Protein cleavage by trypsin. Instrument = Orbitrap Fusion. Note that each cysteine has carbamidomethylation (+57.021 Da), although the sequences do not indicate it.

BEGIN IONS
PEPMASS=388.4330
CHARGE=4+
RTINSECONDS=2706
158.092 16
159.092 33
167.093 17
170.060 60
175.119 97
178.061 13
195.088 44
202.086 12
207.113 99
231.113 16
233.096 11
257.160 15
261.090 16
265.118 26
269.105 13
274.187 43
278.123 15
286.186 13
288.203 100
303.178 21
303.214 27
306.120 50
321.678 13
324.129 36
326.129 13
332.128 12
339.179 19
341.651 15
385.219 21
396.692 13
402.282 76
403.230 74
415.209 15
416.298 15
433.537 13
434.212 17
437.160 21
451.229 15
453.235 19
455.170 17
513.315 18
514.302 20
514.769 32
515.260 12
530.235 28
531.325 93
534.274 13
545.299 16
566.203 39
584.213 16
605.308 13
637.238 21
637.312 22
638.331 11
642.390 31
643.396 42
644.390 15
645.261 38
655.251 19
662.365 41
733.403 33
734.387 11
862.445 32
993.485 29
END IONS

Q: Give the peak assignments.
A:
ion	m/z
y2 +RK	303.214
y3 +V	402.282
y4 +E	531.325
y5 +M	662.365
y6 +A	733.403
y7 +E	862.445
y8 +M	993.485
y2-NH3	286.186
y4-H2O	513.315
y4-NH3	514.302
y4-H2O(2+)	257.160
a2	207.113
int. EGH-H2O	306.120
int. EGH	324.129
int. GHM	326.129
int. MEA	332.128
int. EVR	385.219
int. EGHM	455.170

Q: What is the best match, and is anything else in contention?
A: AYEGHMEAMEVRK
Reliability: high